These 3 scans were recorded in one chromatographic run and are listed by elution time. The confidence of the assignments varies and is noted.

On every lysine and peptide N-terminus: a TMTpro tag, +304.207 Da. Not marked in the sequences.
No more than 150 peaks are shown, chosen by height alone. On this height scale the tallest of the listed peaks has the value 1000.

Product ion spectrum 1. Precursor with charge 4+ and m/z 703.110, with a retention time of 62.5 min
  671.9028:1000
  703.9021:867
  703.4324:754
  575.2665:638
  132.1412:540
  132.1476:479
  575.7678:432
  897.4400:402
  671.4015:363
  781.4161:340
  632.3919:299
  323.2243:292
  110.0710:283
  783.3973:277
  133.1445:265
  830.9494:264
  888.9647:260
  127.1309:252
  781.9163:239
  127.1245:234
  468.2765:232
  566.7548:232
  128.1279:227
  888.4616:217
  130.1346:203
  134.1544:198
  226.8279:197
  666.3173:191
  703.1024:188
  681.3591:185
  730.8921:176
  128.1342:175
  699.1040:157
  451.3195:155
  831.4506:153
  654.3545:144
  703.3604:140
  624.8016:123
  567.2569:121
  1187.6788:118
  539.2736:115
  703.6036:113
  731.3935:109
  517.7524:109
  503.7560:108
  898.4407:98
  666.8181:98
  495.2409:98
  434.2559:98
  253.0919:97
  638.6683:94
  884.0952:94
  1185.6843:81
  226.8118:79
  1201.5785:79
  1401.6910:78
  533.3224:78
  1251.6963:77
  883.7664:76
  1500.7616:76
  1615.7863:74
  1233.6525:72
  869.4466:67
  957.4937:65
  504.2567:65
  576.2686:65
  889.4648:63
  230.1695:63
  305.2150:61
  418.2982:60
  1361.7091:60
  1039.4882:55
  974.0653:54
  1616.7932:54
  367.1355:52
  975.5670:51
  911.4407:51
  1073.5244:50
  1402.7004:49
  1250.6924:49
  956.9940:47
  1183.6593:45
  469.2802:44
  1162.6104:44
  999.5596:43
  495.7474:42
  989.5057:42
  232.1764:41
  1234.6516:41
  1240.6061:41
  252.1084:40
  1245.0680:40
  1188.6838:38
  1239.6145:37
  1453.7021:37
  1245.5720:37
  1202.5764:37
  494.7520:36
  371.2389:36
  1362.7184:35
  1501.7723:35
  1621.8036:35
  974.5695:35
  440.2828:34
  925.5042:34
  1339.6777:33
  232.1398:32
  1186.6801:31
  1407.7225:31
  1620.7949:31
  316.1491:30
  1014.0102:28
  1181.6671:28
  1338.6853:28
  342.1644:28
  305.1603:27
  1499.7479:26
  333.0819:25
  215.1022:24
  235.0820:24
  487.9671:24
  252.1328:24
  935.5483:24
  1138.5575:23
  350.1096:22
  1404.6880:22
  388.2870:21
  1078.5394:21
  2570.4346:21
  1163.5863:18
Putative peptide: unassigned

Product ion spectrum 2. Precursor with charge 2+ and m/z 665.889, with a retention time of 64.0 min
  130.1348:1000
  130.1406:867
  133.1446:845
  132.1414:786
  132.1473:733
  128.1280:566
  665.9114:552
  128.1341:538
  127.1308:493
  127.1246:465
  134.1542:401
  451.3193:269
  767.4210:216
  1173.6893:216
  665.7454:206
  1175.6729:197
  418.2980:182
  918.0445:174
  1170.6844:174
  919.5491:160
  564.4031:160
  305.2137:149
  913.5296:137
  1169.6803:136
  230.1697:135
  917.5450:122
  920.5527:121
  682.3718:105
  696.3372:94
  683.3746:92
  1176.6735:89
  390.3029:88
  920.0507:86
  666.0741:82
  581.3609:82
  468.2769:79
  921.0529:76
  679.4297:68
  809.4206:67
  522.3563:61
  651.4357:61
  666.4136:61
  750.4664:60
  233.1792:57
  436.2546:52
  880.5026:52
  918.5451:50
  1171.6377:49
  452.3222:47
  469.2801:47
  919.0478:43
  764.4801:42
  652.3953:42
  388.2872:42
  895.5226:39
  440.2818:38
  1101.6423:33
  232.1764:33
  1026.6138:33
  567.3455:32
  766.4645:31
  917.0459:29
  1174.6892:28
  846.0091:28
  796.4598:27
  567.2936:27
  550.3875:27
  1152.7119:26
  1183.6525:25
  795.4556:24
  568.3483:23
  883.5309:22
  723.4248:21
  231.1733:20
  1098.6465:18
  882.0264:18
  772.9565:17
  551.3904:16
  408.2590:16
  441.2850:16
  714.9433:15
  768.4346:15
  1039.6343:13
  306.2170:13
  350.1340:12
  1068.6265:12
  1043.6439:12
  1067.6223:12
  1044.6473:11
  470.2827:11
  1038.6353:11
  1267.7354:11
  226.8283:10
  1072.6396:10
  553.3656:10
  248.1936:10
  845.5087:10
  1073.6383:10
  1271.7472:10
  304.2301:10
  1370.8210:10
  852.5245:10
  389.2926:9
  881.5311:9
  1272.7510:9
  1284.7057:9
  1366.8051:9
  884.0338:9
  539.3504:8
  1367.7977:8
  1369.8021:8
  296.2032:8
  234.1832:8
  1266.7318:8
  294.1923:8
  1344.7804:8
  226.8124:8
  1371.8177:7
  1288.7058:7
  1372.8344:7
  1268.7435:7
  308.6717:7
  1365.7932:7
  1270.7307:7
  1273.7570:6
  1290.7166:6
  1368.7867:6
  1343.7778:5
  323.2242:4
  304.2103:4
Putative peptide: no peptide assigned

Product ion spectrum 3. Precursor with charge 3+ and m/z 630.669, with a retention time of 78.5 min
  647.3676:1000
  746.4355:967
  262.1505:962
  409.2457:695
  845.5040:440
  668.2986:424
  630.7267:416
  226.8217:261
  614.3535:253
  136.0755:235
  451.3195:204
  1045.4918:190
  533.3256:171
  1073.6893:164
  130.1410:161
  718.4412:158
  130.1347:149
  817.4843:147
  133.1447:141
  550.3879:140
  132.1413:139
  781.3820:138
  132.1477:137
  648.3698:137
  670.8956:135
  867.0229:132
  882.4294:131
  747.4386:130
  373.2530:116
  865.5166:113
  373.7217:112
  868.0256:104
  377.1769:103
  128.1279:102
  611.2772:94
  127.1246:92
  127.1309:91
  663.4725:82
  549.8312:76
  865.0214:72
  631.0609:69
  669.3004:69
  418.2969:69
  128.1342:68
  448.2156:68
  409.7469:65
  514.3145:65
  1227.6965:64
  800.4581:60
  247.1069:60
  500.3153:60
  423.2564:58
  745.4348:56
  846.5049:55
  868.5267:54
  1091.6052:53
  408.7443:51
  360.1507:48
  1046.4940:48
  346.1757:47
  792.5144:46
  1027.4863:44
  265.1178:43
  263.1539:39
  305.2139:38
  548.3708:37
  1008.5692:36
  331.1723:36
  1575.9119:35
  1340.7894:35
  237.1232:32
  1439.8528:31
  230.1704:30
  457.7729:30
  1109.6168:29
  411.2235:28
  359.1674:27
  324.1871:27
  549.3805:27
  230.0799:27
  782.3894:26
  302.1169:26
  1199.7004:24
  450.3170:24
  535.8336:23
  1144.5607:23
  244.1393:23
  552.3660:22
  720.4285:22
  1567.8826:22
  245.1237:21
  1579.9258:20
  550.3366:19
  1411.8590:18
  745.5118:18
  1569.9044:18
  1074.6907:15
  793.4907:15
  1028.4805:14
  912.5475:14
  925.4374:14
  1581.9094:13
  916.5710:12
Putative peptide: not identified
Seems to contain ions of: RLQDPLAELVK (3+), giving 451.3195 y1, 550.3879 y2, 663.4725 y3, 792.5144 y4, 817.4843 b4, 1073.6893 y7, 1227.6965 b8, 1340.7894 b9, 1439.8528 b10

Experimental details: Sample source (organism): Bdellovibrio bacteriovorus HD100. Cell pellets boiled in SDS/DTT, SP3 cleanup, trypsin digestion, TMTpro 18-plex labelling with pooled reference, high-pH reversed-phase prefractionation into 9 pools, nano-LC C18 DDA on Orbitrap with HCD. Sample conditions: strain: HD100 and K-12 MG1655; material: cell pellet; genotype: wild type; medium: Ca/HEPES buffer. The protease here was trypsin. Mass spectrometer used: Orbitrap Fusion Lumos.